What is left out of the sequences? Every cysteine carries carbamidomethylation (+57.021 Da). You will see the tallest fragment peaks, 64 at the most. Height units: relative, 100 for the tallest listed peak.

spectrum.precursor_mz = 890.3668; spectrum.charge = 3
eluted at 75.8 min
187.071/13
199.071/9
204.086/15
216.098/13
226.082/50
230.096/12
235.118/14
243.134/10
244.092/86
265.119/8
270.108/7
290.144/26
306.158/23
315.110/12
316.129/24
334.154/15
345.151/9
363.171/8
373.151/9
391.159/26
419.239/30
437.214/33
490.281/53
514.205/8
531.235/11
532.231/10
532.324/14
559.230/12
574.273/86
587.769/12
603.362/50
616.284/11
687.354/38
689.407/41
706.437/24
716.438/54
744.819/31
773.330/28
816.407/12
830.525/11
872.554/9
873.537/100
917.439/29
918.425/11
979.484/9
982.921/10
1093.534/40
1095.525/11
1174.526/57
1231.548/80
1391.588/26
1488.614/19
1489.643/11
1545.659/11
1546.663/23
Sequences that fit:
#1 ENFWEMGETGPCGPCTEIHFDR (99%)
Modified residues: only the fixed ones | Theoretical neutral mass: 2668.0781 Da | Mass error: +0.2 ppm | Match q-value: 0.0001 | Taxon: Dreissena polymorpha | Measured neutral mass: 2668.079 Da
Marked peaks: 290.144 = y2 +DR; 437.214 = y3 +F; 574.273 = y4 +H; 687.354 = y5 +I; 816.407 = y6 +E; 917.439 = y7 +T; 1174.526 = y9 +PC; 587.769 = y9++; 1231.548 = y10 +G; 616.284 = y10++; 1391.588 = y11 +C; 1488.614 = y12 +P; 744.819 = y12++; 1545.659 = y13 +G; 773.330 = y13++; 244.092 = b2 +EN; 391.159 = b3 +F; 226.082 = b2-H2O; 373.151 = b3-H2O; 559.230 = b4-H2O; 216.098 = a2; 363.171 = a3; 187.071 = GE internal; 243.134 = EI internal; 306.158 = FW-CO internal; 315.110 = GPC internal; 316.129 = WE internal; 334.154 = FW internal

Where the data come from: Source species: Dreissena polymorpha. The proteins were cleaved with trypsin. The spectra were recorded on Q Exactive HF.